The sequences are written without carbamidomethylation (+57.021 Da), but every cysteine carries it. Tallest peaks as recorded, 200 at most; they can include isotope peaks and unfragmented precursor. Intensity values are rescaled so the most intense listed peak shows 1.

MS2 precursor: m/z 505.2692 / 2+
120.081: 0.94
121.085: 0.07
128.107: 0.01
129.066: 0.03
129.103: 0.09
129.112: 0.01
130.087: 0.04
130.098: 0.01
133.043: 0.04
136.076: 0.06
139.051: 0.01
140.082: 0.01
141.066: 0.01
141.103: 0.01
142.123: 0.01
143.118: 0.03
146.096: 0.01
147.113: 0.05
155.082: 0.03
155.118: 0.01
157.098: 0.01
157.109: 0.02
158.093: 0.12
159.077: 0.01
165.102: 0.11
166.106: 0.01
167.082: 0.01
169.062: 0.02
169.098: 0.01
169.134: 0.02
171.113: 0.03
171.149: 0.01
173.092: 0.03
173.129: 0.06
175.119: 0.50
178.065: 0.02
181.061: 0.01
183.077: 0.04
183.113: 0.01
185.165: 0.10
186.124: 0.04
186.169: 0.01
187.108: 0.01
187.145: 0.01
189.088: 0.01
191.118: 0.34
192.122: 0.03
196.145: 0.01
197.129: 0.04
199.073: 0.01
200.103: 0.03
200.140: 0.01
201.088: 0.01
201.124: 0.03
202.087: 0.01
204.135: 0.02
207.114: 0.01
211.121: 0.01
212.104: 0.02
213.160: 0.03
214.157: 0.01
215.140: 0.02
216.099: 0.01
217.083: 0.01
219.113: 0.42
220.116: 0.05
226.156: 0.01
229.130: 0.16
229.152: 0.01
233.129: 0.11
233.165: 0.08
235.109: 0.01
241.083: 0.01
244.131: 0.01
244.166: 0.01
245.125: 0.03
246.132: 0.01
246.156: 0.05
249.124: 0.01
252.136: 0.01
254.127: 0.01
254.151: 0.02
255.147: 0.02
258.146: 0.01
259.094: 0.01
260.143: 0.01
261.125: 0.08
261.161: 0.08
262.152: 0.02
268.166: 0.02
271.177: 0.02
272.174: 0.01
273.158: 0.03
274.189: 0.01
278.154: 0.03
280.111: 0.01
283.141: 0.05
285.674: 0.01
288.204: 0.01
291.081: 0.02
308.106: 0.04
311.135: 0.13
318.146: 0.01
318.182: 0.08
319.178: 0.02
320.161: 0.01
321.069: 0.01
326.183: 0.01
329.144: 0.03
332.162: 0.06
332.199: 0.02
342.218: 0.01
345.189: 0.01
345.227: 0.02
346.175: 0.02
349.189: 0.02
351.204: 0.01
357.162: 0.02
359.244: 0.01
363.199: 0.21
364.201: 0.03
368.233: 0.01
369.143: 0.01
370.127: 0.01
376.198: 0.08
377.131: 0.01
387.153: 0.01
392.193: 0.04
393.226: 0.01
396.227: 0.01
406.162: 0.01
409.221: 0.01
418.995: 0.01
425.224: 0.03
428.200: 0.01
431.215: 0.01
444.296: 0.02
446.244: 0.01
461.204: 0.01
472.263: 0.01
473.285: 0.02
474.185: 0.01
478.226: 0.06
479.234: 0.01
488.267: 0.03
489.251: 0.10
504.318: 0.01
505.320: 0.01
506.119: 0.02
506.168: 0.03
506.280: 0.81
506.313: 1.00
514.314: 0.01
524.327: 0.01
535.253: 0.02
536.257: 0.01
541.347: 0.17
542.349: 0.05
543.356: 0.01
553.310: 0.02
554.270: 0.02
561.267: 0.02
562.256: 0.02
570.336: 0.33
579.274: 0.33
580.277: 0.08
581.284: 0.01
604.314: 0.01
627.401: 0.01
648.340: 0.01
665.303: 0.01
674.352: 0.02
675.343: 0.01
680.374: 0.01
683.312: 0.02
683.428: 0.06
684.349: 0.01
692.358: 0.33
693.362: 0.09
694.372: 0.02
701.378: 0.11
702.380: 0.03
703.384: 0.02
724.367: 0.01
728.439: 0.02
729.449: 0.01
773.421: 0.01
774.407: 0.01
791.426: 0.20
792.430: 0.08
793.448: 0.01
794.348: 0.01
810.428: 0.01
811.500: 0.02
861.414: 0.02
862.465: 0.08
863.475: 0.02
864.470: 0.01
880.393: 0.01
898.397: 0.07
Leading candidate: FAVITDTSR [99%]
Modified residues: none | Monoisotopic mass: 1008.5240 Da | Precursor mass error: -0.2 ppm | Cleavages seen: 8 of 8 | Neutral mass: 1008.524 Da
Fragment assignments:
Imm-F	120.081
y(1)	175.119
b(2)	219.113
a(2)	191.118
y(6)	692.358
y(5)	579.274
y(3)	363.199
y(7)	791.426
y(1)-NH3	158.093
internal VI-CO	185.165
y(6) 13C	693.362
y(7) 13C	792.430
y(5) 13C	580.277
y(8)	862.465
b(3)	318.182
Imm-F 13C	121.085
y(4)	478.226
b(2) 13C	220.116
internal IT-H2O	197.129
internal AV-CO	143.118
a(2) 13C	192.122
y(3) 13C	364.201
y(2)-NH3	245.125
internal VI	213.160
internal AV	171.113
y(1)-H2O	157.109
y(8) 13C	863.475
y(6)-H2O	674.352
internal IT	215.140
y(3)-NH3	346.175
y(5)-H2O	561.267
y(2)	262.152
internal TD	217.083
internal TS	189.088
y(4) 13C	479.234
internal IT-CO	187.145
y(4)-NH3	461.204
y(7)-H2O	773.421
y(3)-H2O	345.189
y(7)-NH3	774.407
internal VI-CO 13C	186.169
internal ITDT	431.215
internal TD-H2O	199.073
Imm-R	129.112
y(5) 13C2	581.284

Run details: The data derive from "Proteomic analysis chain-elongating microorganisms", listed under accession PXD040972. Sample conditions: organism: Clostridium kluyveri-dominated enrichment culture; material: cell pellet; medium: mineral medium. Protease: trypsin. Run on Q Exactive, fragmented with HCD.